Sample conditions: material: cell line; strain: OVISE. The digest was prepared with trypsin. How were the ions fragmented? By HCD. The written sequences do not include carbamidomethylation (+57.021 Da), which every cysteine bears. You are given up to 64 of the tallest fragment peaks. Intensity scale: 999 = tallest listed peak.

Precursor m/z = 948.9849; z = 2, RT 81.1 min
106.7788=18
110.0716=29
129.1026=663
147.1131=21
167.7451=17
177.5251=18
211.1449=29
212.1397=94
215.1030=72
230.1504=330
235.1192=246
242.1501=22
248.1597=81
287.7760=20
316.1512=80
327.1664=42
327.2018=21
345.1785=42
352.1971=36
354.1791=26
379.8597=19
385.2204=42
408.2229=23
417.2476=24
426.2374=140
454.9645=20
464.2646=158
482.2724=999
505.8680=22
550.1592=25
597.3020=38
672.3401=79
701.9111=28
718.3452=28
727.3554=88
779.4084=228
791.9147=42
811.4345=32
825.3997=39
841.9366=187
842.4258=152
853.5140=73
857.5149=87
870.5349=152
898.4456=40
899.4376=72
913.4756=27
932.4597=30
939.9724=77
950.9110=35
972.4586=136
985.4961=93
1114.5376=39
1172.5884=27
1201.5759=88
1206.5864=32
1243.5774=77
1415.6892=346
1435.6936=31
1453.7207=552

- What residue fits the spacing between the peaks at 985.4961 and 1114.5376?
  The separation is 129.0415, consistent with glutamate (E) at residue mass 129.0426.

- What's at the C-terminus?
  Lysine, i.e. K.

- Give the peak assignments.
  - 147.1131: y_1
- 248.1597: y_2
- 385.2204: y_3
- 482.2724: y_4
- 597.3020: y_5
- 811.4345: y_7
- 985.4961: y_9
- 1114.5376: y_10
- 1243.5774: y_11
- 1453.7207: y_13
- 727.3554: y_13 2+
- 841.9366: y_15 2+
- 899.4376: y_16 2+
- 215.1030: b_2
- 316.1512: b_3
- 1415.6892: b_13
- 825.3997: b_15 2+
- 129.1026: y_1-H2O
- 230.1504: y_2-H2O
- 464.2646: y_4-H2O
- 1435.6936: y_13-H2O
- 718.3452: y_13-H2O 2+
- 426.2374: b_4-H2O
- 939.9724: precursor-H2O 2+
- 211.1449: internal PL
- 235.1192: internal PH
- 327.1664: internal DTK-H2O
- 327.2018: internal TKP
- 345.1785: internal DTK
- 110.0716: imm. H

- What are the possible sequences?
  VDTKPLEESSTLDPHTK [99%]

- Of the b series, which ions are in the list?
  b2, b3, b13 and b15.